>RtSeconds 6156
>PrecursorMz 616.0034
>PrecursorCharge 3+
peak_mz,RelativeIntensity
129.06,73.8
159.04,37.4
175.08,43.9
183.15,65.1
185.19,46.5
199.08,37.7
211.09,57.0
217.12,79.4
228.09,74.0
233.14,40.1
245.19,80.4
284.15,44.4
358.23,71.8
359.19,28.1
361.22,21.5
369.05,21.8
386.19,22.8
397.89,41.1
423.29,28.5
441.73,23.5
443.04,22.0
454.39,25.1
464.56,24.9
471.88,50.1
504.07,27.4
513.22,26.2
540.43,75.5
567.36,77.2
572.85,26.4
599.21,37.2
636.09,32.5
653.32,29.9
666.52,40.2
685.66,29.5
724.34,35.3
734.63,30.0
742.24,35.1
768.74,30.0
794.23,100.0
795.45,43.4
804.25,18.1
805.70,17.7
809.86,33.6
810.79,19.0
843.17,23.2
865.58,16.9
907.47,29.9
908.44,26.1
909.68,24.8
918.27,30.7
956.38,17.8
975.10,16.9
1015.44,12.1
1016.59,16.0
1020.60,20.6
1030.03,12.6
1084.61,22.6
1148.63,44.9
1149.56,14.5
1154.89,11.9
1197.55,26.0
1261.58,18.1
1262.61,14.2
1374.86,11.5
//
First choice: LNPFILGALIAM(ox)YEHK [99%]
Chemical formula: C87H136N20O22S
Monoisotopic mass: 1844.9859 Da
Backbone bonds with an ion: 9 of 15
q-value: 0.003
Order taken from the database: L1-N2, P3-F4, G7-A8, A11-M12, Y13-E14, H15-K16
Identified fragments: 129.06 (y1-H2O) | 211.09 (b2-NH3) | 228.09 (b2) | 284.15 (y2) | 397.89 (y6^2) | 454.39 (y7^2 or b4-H2O) | 540.43 (y14^3) | 636.09 (b12^2) | 794.23 (y6) | 809.86 (y14^2) | 907.47 (y7) | 1020.60 (y8) | 1148.63 (y10) | 1149.56 (y10 M+1) | 1261.58 (y11) | 1262.61 (y11 M+1) | 1374.86 (y12)

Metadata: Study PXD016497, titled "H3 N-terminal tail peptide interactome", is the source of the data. The sample analysed here came from Xenopus laevis. Recorded for this sample: material: egg extract; extract: biotinylated H3.3 N-terminal tail peptide pull-down, streptavidin beads. The protease used was trypsin. These are HCD spectra acquired on Orbitrap Fusion. Fragment masses are of low resolution, good to about 0.5 m/z.